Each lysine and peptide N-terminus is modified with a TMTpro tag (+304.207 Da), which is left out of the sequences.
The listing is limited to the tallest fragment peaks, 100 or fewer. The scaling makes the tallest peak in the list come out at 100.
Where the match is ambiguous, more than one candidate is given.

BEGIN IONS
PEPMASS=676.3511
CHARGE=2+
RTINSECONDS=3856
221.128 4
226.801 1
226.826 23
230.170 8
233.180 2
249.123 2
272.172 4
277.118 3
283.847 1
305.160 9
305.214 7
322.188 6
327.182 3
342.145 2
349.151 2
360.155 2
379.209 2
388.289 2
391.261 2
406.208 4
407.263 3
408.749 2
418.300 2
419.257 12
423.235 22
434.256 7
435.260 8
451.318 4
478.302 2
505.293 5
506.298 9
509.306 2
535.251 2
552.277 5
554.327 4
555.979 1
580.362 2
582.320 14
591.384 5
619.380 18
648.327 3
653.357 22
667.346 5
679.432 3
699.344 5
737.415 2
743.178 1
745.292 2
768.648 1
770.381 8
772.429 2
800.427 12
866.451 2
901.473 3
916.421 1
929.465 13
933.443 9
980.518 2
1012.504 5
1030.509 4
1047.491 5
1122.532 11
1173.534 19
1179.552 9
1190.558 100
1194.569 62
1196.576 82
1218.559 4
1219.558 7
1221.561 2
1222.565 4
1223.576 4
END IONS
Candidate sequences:
  NYAFETFR, probability 0.99
Share of listed intensity explained: 28%
Cleavages seen: 6 of 7
Protein: Uncharacterized protein (Bd0114, Q6MRH0)
Position in protein: 55-62
Organism: Bdellovibrio bacteriovorus
Peak assignments: 322.188 [y(2)]; 423.235 [y(3)]; 552.277 [y(4)]; 699.344 [y(5)]; 770.381 [y(6)]; 933.443 [y(7)]; 419.257 [b(1)]; 582.320 [b(2)]; 653.357 [b(3)]; 800.427 [b(4)]; 929.465 [b(5)]; 1030.509 [b(6)]; 305.160 [y(2)-NH3]; 406.208 [y(3)-NH3]; 535.251 [y(4)-NH3]; 916.421 [y(7)-NH3]; 1012.504 [b(6)-H2O]; 391.261 [a(1)]; 554.327 [a(2)]; 772.429 [a(4)]; 901.473 [a(5)]; 667.346 [parent-H2O^2]; 305.214 [whole tag]

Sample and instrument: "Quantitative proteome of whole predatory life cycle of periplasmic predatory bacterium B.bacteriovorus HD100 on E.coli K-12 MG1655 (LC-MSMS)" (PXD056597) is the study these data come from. Organism of origin: Bdellovibrio bacteriovorus HD100. Proteins were proteolysed with trypsin. Spectra were acquired on Orbitrap Fusion Lumos.